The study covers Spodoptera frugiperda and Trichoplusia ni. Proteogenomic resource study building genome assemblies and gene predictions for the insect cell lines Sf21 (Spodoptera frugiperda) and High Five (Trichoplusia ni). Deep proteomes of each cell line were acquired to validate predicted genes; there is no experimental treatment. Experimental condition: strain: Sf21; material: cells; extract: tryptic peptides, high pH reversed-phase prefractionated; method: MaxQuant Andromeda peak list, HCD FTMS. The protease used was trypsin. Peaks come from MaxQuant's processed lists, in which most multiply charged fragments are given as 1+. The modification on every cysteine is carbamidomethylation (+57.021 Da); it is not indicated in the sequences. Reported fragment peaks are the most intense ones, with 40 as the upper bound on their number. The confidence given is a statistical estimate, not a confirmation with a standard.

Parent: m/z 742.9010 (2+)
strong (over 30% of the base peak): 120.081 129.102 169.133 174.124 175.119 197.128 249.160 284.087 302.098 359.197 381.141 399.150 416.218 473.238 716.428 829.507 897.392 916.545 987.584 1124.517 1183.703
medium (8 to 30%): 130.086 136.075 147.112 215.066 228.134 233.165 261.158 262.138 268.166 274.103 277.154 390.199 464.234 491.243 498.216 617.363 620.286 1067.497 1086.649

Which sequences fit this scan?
{"[+42.0106]-GDSPVASIVSEILR": 0.99}

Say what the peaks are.
y1 at 175.119 | y5 at 617.363 | y6 at 716.428 | y7 at 829.507 | y8 at 916.545 | y9 at 987.584 | y10 at 1086.649 | y11 at 1183.703 | b2 at 215.066 | b3 at 302.098 | b4 at 399.150 | b5 at 498.216 | b3-H2O at 284.087 | b4-H2O at 381.141 | a3 at 274.103 | int(PV-CO) at 169.133 | int(PV) at 197.128 | int(PVA) at 268.166

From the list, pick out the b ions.
b2, b3, b4 and b5.

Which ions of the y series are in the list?
y1, y5, y6, y7, y8, y9, y10 and y11.

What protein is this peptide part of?
Mediator of RNA polymerase II transcription subunit 23 (LOC118264556, A0A9R0CY03, Spodoptera frugiperda), residues 2 to 15.

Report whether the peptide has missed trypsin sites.
No missed sites.